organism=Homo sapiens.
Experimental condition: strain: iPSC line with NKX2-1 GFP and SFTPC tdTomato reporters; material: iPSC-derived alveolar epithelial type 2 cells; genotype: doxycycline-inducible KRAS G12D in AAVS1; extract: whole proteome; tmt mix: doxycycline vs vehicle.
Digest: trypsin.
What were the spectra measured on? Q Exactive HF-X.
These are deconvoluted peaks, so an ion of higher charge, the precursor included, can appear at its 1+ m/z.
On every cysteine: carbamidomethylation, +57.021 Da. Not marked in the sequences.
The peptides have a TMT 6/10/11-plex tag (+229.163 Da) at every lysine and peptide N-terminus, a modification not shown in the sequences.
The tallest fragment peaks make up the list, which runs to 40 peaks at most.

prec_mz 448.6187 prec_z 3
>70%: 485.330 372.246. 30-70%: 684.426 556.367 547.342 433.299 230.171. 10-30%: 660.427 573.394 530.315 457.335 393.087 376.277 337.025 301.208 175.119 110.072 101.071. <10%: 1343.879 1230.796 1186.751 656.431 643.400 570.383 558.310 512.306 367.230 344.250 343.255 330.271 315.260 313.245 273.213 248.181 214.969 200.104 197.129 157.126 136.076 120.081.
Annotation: 485.330 is b3, 372.246 is b2, 556.367 is b4, 230.171 is cleaved tag, 547.342 is y3, 433.299 is y2, 684.426 is b5, 376.277 is y1, 530.315 is y3-NH3, 101.071 is imm(Q), 301.208 is b1, 457.335 is a3, 660.427 is y4, 344.250 is a2, 656.431 is a5, 643.400 is y4-NH3, 200.104 is int AQ, 273.213 is a1
Suggested sequence: AAIAQLNGK 99%
Mods: only the fixed ones; Molecular formula: C54[13C]8H108N14[15N]2O16; Theoretical neutral mass: 1342.8338 Da; Error: +0.3 ppm; Share of listed intensity explained: 76%; Protein match: RNA-binding protein 14 (RBM14, Q96PK6); Position in protein: 127-135; Residues the ladder does not order: none